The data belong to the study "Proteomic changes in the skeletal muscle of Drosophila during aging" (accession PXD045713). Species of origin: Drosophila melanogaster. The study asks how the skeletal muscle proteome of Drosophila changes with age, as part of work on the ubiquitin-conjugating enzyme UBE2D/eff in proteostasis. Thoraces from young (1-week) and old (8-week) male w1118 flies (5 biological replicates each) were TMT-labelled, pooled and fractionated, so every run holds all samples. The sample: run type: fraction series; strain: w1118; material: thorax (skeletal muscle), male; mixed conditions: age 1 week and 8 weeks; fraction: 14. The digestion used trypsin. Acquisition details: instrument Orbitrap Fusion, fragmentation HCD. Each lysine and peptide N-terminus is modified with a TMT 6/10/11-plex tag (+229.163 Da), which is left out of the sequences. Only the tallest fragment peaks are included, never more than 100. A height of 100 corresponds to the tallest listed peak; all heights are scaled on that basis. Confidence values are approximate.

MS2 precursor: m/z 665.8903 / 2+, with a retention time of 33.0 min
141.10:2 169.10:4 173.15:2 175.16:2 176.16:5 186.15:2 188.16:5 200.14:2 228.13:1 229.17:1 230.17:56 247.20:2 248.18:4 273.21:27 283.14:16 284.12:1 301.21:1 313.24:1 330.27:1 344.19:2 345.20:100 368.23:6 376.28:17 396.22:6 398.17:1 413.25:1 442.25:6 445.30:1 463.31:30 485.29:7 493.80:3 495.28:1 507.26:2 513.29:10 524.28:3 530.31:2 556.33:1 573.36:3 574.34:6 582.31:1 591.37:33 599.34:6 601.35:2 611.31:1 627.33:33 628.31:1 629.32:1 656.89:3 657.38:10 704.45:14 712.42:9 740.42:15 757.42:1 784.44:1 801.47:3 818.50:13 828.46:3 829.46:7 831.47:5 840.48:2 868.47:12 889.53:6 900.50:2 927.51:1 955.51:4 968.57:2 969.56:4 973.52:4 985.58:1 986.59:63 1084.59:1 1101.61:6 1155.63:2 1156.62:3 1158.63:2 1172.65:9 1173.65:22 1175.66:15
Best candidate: DPANIQSK
Confidence: confident, 99%
Mods: only the fixed ones
Molecular formula: C52[13C]8H101N13[15N]2O18
Calculated monoisotopic mass: 1329.7658 Da
Precursor error: +0.2 ppm
Backbone bonds with an ion: 7 of 7
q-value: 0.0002
Protein: Spectrin alpha chain (alpha-Spec, P13395)
Location: 1529-1536
Observed mass: 1329.766 Da
Residues the ladder does not order: none
Labelled peaks:
376.28 y1
463.31 y2
591.37 y3
704.45 y4
818.50 y5
889.53 y6
986.59 y7
493.80 y7^2
345.20 b1
442.25 b2
513.29 b3
627.33 b4
740.42 b5
868.47 b6
955.51 b7
445.30 y2-H2O
573.36 y3-H2O
574.34 y3-NH3
801.47 y5-NH3
968.57 y7-H2O
969.56 y7-NH3
495.28 b3-H2O
485.29 a3
599.34 a4
712.42 a5
840.48 a6
927.51 a7
656.89 prec-H2O^2
657.38 prec-NH3^2
141.10 internal PA-CO
169.10 internal PA
200.14 internal NI-CO
228.13 internal NI
283.14 internal PAN
396.22 internal PANI
524.28 internal PANIQ
611.31 internal PANIQS
230.17 whole tag